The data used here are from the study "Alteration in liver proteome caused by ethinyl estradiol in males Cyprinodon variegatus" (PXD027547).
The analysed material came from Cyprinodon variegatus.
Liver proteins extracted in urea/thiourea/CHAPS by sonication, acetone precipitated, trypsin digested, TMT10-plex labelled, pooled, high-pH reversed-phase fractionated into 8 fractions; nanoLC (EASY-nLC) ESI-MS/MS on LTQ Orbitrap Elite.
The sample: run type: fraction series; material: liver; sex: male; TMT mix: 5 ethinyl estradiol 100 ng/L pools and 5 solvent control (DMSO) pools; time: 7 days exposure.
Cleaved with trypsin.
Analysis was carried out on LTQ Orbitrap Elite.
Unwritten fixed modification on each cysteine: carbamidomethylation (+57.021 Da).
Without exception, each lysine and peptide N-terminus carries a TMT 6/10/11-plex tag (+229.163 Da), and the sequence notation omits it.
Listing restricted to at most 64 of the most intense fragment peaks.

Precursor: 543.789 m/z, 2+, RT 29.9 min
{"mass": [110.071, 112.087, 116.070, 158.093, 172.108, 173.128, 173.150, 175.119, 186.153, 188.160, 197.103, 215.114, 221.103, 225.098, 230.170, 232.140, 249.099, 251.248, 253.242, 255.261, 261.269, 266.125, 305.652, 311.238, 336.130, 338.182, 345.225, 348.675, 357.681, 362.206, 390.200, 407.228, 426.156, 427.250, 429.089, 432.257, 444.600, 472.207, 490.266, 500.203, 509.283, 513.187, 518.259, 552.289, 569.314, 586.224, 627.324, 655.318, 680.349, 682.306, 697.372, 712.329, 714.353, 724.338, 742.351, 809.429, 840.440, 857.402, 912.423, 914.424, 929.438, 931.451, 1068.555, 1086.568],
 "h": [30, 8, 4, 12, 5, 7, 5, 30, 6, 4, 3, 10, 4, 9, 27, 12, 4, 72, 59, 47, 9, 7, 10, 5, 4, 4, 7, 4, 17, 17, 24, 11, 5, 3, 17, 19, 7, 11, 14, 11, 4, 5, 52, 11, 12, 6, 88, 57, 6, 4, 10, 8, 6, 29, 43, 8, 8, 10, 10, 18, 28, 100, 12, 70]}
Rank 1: CQHSLGR
Confidence: 99%
Could also be: none in contention
Mods: only the fixed ones | Chemical formula: C41[13C]4H76N15[15N]O13S | Calculated mass: 1085.5603 Da | Share of listed intensity explained: 53% | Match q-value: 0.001 | Species: Cyprinodon variegatus | Neutral mass: 1085.563 Da
Peaks accounted for: y1 (175.119); y2 (232.140); y3 (345.225); y4 (432.257); y5 (569.314); y6 (697.372); b1 (390.200); b2 (518.259); b3 (655.318); b4 (742.351); y1-NH3 (158.093); y2-NH3 (215.114); y5-NH3 (552.289); y6-NH3 (680.349); b4-H2O (724.338); a1 (362.206); a2 (490.266); a3 (627.324); a4 (714.353); prec (1086.568); int(HS-CO) (197.103); int(HS) (225.098); int(QH) (266.125); int(HSL) (338.182); imm H (110.071); imm R-NH3 (112.087); cleaved tag (230.170)